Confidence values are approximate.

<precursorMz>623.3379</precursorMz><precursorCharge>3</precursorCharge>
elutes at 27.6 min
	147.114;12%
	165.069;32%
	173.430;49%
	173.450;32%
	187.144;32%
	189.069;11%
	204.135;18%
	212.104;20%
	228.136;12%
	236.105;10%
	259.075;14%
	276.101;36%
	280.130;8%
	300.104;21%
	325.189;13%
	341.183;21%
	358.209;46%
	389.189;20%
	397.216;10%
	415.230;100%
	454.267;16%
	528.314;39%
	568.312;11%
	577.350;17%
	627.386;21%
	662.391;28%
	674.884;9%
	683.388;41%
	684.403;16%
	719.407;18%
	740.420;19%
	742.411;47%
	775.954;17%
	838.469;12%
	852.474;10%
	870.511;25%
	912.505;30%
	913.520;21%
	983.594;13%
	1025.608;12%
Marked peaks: y1 = 147.114 | y2 = 204.135 | b2-CH4SO = 212.104 | int. IN = 228.136 | b2-NH3 = 259.075 | b2 = 276.101 | b3-CH4SO = 325.189 | y4-NH3 = 341.183 | y4 = 358.209 | b3 = 389.189 | y5 = 415.230 | y6 = 528.314 | y11^2 = 577.350 | y7 = 627.386 | y13-NH3^2 = 674.884 | y13^2 = 683.388 | y14^2 = 740.420 | y8 = 742.411 | y16-NH3^2 = 852.474 | y9 = 870.511 | y10 = 983.594
Sequence: M[Oxidation]QINPDK[Acetyl]IKDVIGPGGK
Probability correct: 65%
Competing matches: M[Oxidation]QINPDKIK[Acetyl]DVIGPGGK (confidence 20%)
From protein: Polyribonucleotide nucleotidyltransferase (pnp, Q18BI4)
Position in protein: 560-576
Species: Clostridioides difficile
Measured neutral mass: 1866.992 Da

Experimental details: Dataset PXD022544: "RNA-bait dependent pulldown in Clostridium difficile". Sample organism: Clostridioides difficile 630. Cleaved with trypsin. Spectra were acquired by HCD fragmentation; the instrument was Orbitrap Fusion.